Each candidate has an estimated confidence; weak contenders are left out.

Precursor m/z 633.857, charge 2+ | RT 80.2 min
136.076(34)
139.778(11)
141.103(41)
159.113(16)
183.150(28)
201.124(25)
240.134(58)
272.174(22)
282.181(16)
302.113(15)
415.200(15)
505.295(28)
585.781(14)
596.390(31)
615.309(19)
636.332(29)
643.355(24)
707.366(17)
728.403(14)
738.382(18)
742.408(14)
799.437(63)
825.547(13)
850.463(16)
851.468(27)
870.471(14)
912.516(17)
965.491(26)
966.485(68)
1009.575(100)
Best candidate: EKPLALYAFSK - near certain, 99%
Modifications: none; Elemental formula: C61H95N13O16; Explained intensity: 42%; Bond coverage: 5 of 10; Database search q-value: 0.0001; Taxon: Mus musculus; Residues the ladder does not order: E1-K2, Y7-K11
Peak assignments: 615.309: y5, 728.403: y6, 799.437: y7, 912.516: y8, 1009.575: y9, 505.295: y9^2+, 240.134: b2-18, 282.181: int PLA, 136.076: imm Y
Apparently also in the isolation window: LWDLTTGTTTR [z=2] - 415.200: b3, 636.332: y6, 850.463: y8, 965.491: y9

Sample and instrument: The biological material was derived from Mus musculus. Enzyme: trypsin. Instrument: Orbitrap Exploris 480; fragmentation: HCD.